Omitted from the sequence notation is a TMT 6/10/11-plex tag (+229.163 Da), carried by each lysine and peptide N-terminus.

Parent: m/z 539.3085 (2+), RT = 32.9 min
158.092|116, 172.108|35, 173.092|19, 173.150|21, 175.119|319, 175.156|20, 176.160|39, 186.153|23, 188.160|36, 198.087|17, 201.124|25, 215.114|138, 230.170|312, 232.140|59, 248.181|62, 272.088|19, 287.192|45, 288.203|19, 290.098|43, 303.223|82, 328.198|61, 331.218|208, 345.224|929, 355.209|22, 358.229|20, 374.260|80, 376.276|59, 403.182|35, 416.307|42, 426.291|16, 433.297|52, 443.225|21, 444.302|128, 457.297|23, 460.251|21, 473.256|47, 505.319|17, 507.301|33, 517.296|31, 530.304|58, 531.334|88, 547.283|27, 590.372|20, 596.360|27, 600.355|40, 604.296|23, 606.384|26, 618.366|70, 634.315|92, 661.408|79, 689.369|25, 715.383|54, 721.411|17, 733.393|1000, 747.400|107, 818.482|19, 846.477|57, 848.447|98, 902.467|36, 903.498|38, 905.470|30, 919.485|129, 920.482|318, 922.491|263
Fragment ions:
175.119 → y(1)
232.140 → y(2)
345.224 → y(3)
460.251 → y(4)
547.283 → y(5)
634.315 → y(6)
747.400 → y(7)
331.218 → b(1)
444.302 → b(2)
531.334 → b(3)
618.366 → b(4)
733.393 → b(5)
846.477 → b(6)
903.498 → b(7)
158.092 → y(1)-NH3
215.114 → y(2)-NH3
328.198 → y(3)-NH3
443.225 → y(4)-NH3
426.291 → b(2)-H2O
600.355 → b(4)-H2O
715.383 → b(5)-H2O
303.223 → a(1)
416.307 → a(2)
590.372 → a(4)
818.482 → a(6)
530.304 → prec-H2O^2
201.124 → internal-IS
272.088 → internal-SSD-H2O
290.098 → internal-SSD
403.182 → internal-ISSD
230.170 → tag ion
Suggested sequence: TISSDIGR
Match confidence: almost certain, 99%
Mods: only the fixed ones
Calculated monoisotopic mass: 1076.6029 Da
Matched intensity: 70%
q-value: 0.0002
Protein match: Nuclear pore complex protein Nup58 (Nup58, Q9VDV3)
Protein positions: 334-341
Stretches of unproven order: none

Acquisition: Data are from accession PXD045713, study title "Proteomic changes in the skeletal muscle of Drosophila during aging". Taxon: Drosophila melanogaster. Digestion was done with trypsin. Acquisition details: instrument Orbitrap Fusion, fragmentation HCD.